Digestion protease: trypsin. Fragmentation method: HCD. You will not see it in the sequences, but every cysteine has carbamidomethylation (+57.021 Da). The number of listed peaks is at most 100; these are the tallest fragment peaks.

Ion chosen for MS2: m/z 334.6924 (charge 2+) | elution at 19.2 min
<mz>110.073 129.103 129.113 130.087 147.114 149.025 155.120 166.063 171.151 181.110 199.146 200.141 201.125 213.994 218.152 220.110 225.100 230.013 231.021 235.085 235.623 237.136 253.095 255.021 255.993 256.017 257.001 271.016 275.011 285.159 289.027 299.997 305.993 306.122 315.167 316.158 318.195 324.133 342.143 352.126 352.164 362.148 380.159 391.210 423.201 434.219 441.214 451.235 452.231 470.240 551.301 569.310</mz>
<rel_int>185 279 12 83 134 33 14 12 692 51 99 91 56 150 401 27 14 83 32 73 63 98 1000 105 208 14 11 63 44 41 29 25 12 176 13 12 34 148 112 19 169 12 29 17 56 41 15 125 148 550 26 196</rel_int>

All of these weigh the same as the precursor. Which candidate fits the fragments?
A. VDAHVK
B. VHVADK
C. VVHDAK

C fits best.

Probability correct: 0.90
Peak annotations:
m/z 110.073: Imm-H
m/z 129.103: y1-H2O
m/z 130.087: y1-NH3
m/z 147.114: y1
m/z 171.151: a2
m/z 199.146: b2
m/z 200.141: y2-H2O
m/z 201.125: y2-NH3
m/z 218.152: y2
m/z 225.100: HD-CO internal
m/z 235.623: y4^2
m/z 237.136: VH internal
m/z 253.095: HD internal
m/z 285.159: y5^2
m/z 315.167: y3-H2O
m/z 318.195: b3-H2O
m/z 324.133: HDA internal
m/z 352.164: VHD internal
m/z 423.201: VHDA internal
m/z 451.235: b4
m/z 452.231: y4-H2O
m/z 470.240: y4
m/z 551.301: y5-H2O
m/z 569.310: y5